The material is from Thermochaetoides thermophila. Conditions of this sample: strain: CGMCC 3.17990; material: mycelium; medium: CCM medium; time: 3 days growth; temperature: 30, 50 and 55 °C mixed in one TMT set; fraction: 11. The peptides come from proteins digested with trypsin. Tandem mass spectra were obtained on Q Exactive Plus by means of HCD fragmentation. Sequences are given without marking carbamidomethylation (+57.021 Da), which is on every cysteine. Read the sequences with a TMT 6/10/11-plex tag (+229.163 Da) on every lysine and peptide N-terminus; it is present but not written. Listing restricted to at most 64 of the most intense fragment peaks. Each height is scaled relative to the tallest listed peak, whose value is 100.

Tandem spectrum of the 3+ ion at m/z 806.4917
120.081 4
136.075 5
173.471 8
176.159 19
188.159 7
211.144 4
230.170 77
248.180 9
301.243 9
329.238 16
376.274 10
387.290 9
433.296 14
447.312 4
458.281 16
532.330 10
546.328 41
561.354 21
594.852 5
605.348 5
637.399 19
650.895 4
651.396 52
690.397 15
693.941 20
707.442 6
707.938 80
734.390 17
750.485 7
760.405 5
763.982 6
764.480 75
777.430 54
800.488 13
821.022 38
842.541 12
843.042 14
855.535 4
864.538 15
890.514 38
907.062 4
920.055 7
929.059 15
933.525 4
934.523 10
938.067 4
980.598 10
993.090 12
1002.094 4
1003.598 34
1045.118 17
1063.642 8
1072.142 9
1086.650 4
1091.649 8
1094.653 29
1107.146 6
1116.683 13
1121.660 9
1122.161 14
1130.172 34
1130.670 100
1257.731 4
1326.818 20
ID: unassigned
Measured neutral mass: 2416.453 Da